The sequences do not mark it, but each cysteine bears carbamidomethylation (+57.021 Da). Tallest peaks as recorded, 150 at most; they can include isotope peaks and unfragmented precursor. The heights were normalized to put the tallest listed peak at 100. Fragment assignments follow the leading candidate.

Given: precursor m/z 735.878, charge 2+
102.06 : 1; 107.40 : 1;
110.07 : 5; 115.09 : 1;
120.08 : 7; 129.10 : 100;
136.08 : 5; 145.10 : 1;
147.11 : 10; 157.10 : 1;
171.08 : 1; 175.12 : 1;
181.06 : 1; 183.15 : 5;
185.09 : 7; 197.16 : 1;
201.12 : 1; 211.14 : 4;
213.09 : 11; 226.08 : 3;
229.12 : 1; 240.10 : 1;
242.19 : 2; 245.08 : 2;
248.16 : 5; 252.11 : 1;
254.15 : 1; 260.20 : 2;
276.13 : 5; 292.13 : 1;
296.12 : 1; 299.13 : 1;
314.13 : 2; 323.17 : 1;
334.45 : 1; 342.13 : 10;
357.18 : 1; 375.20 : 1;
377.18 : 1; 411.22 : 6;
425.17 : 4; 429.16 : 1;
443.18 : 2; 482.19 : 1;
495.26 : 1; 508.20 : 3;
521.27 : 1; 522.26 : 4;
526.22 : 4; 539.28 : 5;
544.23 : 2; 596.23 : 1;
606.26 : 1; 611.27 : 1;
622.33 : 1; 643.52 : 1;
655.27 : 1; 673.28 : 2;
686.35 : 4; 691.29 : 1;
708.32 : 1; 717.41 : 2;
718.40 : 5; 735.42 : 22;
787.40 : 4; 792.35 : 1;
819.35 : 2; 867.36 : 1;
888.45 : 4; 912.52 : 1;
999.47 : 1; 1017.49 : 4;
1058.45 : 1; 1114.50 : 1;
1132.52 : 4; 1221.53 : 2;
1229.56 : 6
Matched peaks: 102.06 (immonium E), 120.08 (immonium F), 129.10 (y(1)-H2O), 136.08 (immonium Y), 147.11 (y(1)), 242.19 (b(2)), 248.16 (y(2)), 342.13 (int PDE), 377.18 (int TFQ), 411.22 (y(3)), 443.18 (int PDET), 521.27 (y(4)-H2O), 522.26 (y(4)-NH3), 539.28 (y(4)), 544.23 (int PDETT), 686.35 (y(5)), 691.29 (int PDETTF), 787.40 (y(6)), 888.45 (y(7)), 999.47 (y(8)-H2O), 1017.49 (y(8)), 1114.50 (y(9)-H2O), 1132.52 (y(9)), 1229.56 (y(10))
Shortlist:
#1 IKPDETTFQYTK (prob. 99%)
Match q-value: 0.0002 | Protein match: 3-isopropylmalate dehydratase (LEU1, P07264) | Position in protein: 246-257 | Taxon: Saccharomyces cerevisiae | Precursor neutral mass: 1469.741 Da | Order not fixed by the main ion series: I1-K2

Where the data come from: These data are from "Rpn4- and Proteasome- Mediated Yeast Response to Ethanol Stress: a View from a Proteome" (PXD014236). Source organism: Saccharomyces cerevisiae. Experimental condition: medium: YPD. Cleaved with trypsin. MS/MS acquired on Q Exactive HF.